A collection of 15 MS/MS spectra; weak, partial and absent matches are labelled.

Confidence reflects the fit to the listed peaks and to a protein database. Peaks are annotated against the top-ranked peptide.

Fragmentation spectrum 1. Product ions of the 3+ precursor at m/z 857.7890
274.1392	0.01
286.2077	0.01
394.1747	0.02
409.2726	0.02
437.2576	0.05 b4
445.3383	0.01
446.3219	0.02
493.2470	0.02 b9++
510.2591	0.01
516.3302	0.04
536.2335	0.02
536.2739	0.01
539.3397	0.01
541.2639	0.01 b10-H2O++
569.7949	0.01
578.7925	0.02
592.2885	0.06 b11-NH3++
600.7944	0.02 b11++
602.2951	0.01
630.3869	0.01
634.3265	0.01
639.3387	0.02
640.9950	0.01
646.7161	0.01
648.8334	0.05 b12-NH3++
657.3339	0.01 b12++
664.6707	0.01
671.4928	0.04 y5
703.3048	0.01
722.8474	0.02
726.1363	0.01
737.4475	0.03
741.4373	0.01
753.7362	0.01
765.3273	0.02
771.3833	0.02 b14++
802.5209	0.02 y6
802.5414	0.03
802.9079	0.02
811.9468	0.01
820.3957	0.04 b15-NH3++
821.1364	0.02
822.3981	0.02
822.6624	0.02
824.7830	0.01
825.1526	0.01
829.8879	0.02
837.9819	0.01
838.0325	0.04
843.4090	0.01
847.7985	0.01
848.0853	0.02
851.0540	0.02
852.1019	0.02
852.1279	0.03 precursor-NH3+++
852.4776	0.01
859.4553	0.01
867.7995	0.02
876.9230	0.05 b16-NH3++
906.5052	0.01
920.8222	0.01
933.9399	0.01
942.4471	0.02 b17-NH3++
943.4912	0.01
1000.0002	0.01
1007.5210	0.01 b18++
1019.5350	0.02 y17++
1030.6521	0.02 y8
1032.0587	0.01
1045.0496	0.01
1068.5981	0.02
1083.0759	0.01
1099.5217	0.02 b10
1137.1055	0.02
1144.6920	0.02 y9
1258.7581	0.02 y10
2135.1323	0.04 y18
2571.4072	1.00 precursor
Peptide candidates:
1. SIVHPSYNSNTLNNDIMLIK(cam)LK, 35%

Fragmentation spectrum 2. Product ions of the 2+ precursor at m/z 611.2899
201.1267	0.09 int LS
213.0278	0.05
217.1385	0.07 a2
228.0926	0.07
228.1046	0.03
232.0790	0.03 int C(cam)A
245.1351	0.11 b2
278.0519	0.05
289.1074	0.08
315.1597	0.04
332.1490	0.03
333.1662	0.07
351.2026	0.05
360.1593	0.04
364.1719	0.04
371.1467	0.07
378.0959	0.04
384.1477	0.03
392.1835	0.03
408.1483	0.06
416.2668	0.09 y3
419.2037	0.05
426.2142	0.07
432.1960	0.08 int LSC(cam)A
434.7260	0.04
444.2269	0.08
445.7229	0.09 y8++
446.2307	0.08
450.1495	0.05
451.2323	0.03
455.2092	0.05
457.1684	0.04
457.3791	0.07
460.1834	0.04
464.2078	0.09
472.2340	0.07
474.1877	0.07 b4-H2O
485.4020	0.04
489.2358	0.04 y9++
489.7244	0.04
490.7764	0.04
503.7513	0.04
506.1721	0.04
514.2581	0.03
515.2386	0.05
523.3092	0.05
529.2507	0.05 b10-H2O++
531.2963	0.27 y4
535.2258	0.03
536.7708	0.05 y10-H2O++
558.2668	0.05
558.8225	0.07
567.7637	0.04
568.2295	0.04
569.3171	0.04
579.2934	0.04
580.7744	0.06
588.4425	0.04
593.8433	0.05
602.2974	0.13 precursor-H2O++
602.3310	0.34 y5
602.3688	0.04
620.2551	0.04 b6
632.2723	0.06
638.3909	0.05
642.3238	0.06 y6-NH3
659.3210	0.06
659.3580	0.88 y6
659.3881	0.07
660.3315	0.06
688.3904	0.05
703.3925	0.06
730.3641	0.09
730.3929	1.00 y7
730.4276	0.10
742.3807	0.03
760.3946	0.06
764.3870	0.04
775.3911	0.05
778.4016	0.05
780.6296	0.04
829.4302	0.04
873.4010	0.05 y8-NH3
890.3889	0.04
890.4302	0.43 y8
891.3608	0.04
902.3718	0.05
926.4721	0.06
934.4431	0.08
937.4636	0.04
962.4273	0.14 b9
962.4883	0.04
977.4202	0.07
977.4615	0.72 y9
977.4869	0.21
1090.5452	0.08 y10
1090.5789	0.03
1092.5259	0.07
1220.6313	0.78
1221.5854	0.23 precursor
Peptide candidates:
1. MLSC(cam)AGADRLQ, 99%
PTMs: carbamidomethylation on C4 | Molecular formula: C48H84N16O17S2

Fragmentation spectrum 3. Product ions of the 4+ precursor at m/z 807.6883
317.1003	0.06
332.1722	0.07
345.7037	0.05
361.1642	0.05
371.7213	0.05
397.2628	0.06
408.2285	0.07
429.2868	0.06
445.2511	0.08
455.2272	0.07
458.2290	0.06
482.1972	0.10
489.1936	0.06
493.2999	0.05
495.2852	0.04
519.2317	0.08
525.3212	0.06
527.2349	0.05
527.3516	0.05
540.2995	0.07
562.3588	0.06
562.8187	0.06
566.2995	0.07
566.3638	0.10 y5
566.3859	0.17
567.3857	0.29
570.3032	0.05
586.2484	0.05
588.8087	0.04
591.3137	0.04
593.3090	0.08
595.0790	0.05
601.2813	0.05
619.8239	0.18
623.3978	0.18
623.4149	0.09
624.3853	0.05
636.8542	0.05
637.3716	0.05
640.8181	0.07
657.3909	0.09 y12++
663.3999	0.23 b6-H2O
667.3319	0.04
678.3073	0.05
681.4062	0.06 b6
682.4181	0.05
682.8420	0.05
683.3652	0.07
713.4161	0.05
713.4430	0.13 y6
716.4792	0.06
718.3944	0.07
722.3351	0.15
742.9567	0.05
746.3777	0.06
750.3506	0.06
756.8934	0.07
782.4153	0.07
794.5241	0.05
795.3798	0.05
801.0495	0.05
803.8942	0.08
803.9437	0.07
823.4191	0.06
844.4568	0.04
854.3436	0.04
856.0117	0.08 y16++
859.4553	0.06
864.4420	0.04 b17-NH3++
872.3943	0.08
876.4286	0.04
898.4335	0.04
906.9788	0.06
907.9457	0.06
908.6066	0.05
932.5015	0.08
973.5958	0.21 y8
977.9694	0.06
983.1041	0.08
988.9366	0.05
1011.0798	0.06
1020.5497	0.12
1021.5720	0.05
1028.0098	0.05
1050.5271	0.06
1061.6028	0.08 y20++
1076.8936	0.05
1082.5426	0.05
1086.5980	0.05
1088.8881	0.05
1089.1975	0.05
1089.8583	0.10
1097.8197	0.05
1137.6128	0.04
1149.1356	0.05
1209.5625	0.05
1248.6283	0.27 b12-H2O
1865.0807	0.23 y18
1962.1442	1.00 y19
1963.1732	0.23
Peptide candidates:
1. (cam)-IPKPSTPPGSSC(cam)PPGNILGGPSVFIFPPKPK, 20%
2. IPK(cam)PSTPPGSSC(cam)PPGNILGGPSVFIFPPKPK, 15%

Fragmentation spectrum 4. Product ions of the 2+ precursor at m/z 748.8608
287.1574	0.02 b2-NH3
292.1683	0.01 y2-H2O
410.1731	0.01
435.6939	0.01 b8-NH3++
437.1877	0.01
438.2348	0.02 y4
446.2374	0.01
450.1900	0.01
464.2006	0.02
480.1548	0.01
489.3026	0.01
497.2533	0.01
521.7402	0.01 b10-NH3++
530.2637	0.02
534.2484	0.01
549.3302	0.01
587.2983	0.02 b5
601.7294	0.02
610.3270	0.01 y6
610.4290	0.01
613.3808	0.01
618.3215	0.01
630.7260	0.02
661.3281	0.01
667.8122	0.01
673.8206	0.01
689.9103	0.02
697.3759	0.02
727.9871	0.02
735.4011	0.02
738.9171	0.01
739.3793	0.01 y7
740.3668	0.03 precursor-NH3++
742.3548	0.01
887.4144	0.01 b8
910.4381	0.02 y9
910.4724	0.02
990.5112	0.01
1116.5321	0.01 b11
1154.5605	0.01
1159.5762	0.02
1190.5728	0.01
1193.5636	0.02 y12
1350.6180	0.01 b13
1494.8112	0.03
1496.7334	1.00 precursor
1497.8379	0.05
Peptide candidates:
1. FRPADGNETAGAYK, 90%
PTMs: none | Molecular formula: C65H97N19O22

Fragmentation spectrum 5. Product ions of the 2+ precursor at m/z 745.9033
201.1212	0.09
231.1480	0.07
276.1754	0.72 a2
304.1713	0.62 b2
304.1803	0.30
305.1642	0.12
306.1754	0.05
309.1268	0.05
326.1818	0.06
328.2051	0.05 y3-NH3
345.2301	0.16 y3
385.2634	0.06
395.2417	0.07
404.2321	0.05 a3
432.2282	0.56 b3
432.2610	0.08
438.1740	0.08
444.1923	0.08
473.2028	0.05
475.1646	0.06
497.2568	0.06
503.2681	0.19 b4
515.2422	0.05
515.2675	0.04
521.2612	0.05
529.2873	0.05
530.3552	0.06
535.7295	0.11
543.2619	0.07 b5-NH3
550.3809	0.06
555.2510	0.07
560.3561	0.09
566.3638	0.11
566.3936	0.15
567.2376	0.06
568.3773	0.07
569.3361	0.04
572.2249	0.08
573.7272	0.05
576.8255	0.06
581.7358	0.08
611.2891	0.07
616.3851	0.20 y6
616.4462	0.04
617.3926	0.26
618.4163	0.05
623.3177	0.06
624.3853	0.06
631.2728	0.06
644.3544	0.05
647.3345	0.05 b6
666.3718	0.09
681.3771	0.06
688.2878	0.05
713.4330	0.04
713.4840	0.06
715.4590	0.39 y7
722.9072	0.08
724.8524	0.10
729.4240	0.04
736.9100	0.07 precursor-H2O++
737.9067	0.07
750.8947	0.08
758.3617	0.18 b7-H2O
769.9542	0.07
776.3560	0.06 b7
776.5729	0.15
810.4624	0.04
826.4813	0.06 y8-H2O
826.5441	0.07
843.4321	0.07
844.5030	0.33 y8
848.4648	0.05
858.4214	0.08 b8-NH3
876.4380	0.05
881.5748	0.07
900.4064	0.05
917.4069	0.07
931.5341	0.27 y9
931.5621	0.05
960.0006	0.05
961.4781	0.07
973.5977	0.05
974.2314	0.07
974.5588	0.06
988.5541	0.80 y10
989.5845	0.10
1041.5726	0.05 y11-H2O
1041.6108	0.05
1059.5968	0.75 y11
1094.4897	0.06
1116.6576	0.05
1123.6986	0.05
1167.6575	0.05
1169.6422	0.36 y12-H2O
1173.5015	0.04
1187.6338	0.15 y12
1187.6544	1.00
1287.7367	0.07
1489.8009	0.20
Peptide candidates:
1. (cam)-FVQAGSEVSALLGR, 70%

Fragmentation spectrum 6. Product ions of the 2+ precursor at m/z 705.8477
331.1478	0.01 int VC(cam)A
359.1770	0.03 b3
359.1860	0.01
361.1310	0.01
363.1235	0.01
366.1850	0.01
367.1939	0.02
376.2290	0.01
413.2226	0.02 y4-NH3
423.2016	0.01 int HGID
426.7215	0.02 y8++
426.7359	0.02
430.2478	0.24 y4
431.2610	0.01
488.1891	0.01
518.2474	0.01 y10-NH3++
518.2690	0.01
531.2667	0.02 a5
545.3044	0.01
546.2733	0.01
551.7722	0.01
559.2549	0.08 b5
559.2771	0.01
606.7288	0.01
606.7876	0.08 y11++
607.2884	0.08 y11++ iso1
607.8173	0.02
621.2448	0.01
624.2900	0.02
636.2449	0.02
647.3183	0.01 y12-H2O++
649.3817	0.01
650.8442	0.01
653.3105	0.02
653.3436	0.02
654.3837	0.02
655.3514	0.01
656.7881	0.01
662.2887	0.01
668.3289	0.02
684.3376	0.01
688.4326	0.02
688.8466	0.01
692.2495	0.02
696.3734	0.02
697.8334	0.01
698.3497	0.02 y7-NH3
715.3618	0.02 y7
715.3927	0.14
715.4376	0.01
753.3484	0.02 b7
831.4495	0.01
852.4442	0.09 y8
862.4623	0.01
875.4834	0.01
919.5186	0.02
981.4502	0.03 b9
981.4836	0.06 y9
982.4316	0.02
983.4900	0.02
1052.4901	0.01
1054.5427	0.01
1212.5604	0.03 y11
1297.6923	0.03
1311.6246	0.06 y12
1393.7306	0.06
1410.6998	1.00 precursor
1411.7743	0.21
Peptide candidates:
1. VVC(cam)AEHGIDPTGR, 99%
PTMs: carbamidomethylation on C3 | Molecular formula: C58H95N19O20S

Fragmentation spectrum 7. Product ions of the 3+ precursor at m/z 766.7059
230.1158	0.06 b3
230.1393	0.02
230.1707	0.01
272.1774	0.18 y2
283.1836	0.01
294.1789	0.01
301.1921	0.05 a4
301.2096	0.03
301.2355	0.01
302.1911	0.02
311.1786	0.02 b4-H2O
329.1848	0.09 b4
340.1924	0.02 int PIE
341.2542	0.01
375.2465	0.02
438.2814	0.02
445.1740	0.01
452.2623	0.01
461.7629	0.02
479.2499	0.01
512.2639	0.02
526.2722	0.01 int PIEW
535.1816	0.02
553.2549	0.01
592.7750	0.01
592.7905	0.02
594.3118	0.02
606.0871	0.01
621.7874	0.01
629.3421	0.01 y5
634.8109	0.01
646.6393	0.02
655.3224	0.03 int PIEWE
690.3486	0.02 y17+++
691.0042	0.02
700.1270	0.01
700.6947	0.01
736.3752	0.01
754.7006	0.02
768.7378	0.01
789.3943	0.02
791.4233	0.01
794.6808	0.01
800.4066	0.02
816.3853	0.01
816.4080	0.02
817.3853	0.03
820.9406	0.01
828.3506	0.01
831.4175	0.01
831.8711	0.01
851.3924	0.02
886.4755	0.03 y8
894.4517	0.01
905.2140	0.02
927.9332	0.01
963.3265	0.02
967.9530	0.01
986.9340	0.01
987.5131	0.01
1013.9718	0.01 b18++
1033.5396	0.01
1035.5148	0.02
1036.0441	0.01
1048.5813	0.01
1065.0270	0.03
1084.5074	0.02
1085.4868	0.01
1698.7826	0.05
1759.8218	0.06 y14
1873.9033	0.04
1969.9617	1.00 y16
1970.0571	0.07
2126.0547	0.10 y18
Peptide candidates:
1. TAGVPIEWEEHYVGTEIDPR, 70%

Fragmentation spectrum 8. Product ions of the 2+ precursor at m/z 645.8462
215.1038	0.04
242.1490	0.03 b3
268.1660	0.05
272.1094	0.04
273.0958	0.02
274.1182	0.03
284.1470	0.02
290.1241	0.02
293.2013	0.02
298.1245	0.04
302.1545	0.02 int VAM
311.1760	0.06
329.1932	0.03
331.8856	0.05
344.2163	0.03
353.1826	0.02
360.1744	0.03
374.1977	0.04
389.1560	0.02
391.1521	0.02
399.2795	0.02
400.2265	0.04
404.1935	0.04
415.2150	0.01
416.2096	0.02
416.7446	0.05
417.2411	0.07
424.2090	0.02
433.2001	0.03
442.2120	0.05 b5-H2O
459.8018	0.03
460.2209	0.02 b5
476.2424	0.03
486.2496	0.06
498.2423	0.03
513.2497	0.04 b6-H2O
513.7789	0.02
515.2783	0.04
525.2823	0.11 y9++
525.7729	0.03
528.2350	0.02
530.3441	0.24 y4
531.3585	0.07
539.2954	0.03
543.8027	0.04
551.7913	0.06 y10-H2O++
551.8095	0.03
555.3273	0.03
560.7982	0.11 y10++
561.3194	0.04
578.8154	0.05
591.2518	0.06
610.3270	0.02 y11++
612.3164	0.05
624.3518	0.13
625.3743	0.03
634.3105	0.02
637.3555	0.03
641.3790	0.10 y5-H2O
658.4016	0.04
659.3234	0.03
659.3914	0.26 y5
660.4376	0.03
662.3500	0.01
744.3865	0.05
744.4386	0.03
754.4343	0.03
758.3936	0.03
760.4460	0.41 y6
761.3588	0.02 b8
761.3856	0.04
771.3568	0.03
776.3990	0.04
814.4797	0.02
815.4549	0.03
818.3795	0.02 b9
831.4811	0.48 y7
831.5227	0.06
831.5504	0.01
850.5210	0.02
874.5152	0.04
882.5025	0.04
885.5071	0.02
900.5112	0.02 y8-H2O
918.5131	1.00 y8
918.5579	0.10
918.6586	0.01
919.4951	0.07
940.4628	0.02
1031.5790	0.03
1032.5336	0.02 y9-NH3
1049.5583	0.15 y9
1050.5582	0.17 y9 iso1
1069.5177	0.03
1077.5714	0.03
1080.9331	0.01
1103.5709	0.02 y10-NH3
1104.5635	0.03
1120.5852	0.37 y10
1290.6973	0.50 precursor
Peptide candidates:
1. AVAMSATEGLK(cam)R, 70%

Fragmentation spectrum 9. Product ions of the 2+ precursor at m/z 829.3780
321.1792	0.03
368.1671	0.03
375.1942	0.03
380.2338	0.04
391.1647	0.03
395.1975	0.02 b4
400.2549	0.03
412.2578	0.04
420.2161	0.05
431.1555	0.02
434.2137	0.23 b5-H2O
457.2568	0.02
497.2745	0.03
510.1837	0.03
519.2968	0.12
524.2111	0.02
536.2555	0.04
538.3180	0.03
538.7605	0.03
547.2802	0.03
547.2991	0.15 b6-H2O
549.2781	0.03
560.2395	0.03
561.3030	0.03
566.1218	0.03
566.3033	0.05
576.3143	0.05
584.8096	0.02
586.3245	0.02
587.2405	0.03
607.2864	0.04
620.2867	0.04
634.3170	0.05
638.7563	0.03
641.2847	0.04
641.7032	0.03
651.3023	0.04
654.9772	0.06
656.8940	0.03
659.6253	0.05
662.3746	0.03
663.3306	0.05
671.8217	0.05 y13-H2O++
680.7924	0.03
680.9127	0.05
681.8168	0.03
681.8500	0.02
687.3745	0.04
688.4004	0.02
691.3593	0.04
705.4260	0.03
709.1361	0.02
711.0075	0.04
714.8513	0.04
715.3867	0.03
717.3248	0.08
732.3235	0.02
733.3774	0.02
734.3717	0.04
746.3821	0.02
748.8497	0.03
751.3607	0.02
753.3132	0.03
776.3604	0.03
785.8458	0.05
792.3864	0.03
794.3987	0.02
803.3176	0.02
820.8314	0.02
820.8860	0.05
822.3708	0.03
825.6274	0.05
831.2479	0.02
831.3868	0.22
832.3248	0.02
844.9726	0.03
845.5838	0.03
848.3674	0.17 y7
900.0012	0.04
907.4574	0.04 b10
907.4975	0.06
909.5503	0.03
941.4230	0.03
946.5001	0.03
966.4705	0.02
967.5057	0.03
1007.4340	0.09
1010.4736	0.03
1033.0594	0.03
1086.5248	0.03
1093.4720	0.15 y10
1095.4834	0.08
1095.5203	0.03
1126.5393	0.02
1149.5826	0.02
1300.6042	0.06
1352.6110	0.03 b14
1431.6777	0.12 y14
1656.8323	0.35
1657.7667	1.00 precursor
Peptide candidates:
1. EPAPGISASPSEDNMR, 60%

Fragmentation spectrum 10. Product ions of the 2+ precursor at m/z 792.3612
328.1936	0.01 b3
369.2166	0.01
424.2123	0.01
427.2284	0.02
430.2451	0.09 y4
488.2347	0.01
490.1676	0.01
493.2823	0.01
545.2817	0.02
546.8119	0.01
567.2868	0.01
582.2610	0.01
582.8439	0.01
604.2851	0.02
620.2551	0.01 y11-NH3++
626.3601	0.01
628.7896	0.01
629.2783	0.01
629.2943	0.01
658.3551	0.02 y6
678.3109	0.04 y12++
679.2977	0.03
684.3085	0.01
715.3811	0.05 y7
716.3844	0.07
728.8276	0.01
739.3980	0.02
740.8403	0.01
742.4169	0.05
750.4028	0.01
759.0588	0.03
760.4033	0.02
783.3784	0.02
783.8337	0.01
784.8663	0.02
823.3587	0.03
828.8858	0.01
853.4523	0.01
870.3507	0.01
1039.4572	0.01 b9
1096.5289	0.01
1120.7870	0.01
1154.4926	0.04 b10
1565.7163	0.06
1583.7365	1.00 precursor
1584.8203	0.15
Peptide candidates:
1. EVVC(cam)DEHGIDPTGR, 90%
PTMs: carbamidomethylation on C4 | Molecular formula: C64H102N20O25S

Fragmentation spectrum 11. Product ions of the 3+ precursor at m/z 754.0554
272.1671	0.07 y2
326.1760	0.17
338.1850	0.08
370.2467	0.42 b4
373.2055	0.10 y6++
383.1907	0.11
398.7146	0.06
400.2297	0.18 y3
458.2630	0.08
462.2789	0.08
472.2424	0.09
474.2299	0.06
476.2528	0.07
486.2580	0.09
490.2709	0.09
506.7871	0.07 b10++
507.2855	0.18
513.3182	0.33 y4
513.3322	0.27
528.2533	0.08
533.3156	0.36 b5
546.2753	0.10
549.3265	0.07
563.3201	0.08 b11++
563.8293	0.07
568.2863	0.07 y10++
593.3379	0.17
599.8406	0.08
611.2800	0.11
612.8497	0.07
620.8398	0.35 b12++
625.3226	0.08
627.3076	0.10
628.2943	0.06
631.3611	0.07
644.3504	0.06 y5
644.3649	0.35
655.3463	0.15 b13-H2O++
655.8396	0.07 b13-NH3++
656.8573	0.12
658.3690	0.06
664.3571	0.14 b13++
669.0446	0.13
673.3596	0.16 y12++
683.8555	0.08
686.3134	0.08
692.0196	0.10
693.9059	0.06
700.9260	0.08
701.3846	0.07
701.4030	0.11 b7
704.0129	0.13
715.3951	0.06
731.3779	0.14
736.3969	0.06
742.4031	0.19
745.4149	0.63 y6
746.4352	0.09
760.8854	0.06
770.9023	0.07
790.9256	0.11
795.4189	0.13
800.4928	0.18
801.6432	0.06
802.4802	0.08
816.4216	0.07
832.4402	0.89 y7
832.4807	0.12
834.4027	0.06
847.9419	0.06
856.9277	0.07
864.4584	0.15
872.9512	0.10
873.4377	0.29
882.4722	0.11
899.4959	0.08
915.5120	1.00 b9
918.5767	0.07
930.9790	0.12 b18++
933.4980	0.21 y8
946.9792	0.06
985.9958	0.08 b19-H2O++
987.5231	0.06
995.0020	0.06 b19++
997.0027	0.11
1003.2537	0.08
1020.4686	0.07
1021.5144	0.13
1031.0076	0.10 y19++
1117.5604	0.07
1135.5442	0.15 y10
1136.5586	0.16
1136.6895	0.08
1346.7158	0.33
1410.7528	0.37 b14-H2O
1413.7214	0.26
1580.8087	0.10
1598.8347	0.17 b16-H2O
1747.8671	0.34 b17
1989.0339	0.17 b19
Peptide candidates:
1. AKGIYPAVDPLDSTSTMLQPR, 99%
PTMs: none | Molecular formula: C99H162N26O32S

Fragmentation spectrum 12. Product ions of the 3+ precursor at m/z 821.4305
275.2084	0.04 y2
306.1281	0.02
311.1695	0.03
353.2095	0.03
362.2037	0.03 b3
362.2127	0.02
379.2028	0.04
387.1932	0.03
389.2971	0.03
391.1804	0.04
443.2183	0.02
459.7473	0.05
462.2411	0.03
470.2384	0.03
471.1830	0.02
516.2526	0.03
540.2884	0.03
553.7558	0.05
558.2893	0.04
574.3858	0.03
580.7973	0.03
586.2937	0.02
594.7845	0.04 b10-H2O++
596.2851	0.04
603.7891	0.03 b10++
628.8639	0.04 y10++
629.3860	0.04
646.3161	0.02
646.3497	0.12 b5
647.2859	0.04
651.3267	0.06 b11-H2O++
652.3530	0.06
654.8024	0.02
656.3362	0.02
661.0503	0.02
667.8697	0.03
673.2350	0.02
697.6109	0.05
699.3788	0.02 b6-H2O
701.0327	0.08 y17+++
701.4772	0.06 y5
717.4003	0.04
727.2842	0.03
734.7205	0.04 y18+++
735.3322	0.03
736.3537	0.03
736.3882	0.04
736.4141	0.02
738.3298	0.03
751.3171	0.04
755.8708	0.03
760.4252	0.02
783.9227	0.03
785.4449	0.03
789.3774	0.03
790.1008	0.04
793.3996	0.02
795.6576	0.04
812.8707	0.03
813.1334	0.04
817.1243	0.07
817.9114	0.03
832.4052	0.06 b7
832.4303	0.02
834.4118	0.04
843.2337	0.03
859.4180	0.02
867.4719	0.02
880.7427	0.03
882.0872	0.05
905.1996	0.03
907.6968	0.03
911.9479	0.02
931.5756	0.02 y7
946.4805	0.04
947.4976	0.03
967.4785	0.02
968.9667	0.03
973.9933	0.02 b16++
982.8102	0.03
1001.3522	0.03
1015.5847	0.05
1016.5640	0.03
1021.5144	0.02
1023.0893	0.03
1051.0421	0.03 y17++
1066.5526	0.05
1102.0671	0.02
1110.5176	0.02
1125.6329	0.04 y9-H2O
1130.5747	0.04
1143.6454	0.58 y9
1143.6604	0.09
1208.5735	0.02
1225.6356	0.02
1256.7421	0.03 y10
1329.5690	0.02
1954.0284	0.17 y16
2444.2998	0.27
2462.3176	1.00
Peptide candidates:
1. LFTFHADIC(cam)TLPDTEK(cam)QIKK, 30%

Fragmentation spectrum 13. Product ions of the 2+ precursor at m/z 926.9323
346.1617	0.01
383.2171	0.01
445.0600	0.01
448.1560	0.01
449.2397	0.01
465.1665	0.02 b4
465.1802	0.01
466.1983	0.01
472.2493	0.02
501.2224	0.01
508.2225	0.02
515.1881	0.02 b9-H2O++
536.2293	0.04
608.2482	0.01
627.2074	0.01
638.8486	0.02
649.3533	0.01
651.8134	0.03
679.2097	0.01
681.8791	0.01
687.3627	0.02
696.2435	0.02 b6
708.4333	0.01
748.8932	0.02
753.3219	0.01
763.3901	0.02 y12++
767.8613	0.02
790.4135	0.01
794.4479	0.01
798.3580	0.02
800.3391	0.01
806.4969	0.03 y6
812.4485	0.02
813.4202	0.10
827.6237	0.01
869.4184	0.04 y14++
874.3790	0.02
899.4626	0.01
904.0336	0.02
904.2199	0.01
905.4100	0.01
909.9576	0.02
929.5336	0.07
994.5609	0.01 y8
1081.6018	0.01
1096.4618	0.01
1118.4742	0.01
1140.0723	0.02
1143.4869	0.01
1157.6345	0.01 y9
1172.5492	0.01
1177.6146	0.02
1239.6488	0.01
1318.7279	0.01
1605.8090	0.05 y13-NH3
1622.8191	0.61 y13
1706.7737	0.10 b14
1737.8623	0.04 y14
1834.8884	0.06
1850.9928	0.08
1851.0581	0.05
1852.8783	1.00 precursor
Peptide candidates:
1. DDPHAC(cam)YSTVFDK(cam)LK, 50%
2. DDPHAC(cam)YSTVFD(cam)KLK, 15%

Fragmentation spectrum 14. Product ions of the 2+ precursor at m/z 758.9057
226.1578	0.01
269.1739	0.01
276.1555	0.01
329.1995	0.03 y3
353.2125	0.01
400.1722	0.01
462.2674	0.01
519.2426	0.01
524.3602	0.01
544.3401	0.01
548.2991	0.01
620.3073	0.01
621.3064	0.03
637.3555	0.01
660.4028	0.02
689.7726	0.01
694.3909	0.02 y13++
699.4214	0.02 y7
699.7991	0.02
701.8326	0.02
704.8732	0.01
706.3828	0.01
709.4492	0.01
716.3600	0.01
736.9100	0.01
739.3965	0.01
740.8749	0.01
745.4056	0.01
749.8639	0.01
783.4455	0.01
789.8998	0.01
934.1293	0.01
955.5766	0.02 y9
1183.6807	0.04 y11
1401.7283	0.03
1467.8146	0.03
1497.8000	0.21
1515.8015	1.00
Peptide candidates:
1. QGFPMKQGVLTPGR isolated at M+1, 75%

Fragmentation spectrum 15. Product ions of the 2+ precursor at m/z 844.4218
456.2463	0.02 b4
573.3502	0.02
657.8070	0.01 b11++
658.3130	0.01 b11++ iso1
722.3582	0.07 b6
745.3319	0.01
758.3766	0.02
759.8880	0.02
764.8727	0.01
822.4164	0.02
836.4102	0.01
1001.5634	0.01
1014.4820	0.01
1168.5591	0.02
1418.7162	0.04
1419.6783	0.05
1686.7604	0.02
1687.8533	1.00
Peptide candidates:
1. (cam)-IVGEEHYETAQQVK, 35%

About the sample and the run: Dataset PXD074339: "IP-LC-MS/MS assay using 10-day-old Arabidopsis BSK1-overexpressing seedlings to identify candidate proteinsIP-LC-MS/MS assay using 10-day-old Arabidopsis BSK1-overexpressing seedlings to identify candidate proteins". The sample under study is from Arabidopsis thaliana. The sample: material: seedlings; time: 10 days; extract: anti-GFP immunoprecipitation. The sample was digested using trypsin. Acquisition: CID on timsTOF Pro.